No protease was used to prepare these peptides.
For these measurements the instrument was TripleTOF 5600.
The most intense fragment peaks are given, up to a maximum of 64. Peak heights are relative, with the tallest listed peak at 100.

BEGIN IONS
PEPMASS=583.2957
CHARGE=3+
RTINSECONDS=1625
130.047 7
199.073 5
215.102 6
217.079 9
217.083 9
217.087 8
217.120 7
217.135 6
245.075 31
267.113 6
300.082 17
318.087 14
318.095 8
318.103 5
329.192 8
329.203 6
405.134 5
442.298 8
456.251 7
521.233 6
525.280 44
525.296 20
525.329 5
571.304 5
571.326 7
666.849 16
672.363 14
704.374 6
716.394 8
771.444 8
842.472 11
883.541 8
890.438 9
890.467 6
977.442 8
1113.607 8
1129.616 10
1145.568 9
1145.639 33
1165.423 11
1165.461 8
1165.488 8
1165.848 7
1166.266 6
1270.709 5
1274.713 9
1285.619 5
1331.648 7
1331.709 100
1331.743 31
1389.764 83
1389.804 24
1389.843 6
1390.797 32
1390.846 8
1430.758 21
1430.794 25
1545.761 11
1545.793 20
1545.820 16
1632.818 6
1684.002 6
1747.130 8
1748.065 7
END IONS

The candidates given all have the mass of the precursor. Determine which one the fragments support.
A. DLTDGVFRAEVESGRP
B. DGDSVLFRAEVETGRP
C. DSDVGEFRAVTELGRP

It's C: DSDVGEFRAVTELGRP.

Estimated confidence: 0.99
Peak identities: 1331.709 is y12 | 1145.639 is y10 | 1430.758 is y13 | 1545.793 is y14 | 300.082 is b3-H2O | 672.363 is y6 | 842.472 is y8 | 1274.713 is y11 | 329.192 is y3 | 318.095 is b3 | 771.444 is y7 | 977.442 is b9 | 571.326 is y5 | 456.251 is internal-ELGR | 1632.818 is b15